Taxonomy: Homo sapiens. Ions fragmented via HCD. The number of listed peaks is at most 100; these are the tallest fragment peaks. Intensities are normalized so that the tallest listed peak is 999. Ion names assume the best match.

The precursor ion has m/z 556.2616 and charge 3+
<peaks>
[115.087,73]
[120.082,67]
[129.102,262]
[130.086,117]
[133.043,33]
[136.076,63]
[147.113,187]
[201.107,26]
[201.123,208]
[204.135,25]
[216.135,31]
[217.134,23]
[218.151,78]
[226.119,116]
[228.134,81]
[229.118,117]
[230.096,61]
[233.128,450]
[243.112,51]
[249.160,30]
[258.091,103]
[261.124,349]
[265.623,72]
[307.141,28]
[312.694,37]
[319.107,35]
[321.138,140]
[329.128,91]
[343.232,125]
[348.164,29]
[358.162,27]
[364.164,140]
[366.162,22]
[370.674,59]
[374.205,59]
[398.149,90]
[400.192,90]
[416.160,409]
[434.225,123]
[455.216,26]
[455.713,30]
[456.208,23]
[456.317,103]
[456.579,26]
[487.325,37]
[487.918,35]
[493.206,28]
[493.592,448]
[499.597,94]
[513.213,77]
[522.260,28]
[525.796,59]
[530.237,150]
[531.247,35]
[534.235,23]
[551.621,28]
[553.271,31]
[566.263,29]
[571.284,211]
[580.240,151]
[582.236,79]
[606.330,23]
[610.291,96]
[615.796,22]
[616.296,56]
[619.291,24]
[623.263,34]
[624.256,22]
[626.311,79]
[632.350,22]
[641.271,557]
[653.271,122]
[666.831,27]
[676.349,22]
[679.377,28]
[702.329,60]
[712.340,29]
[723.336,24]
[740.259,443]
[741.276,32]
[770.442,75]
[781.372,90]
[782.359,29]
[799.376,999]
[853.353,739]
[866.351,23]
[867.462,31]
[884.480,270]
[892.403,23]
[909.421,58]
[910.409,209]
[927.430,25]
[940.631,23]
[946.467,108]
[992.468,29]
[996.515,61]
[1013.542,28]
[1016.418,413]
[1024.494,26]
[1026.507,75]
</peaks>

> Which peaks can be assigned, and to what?
129.102 (y1-18), 130.086 (y1-17), 133.043 (Imm-C(cam)), 147.113 (y1), 201.123 (y2-17), 218.151 (y2), 230.096 (a2), 258.091 (b2), 319.107 (internal C[Carbamidomethyl]AS), 329.128 (b3), 366.162 (internal PMH), 398.149 (b4-18), 400.192 (y7(2+)), 416.160 (b4), 434.225 (y4), 455.216 (y8-18(2+)), 455.713 (y8-17(2+)), 513.213 (b5), 553.271 (y5-18), 571.284 (y5), 582.236 (internal PMHSE), 623.263 (b6-18), 626.311 (y11(2+)), 641.271 (b6), 653.271 (internal PMHSEA), 702.329 (y6), 781.372 (y7-18), 799.376 (y7), 909.421 (y8-18), 910.409 (y8-17), 927.430 (y8), 1026.507 (y9)

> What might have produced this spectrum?
PC[Carbamidomethyl]ASPQVQPMHSEAK
Confidence: 0.99

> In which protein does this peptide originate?
Cyclic AMP-responsive element-binding protein 5 (CREB5, Q02930), residues 219 to 233.

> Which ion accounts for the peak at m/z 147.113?
The peak at m/z 147.113 is assigned to y1, which represents the last residue (K), charge 1+.

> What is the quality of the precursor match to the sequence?
The computed m/z is 556.2607; the error is therefore +1.6 ppm.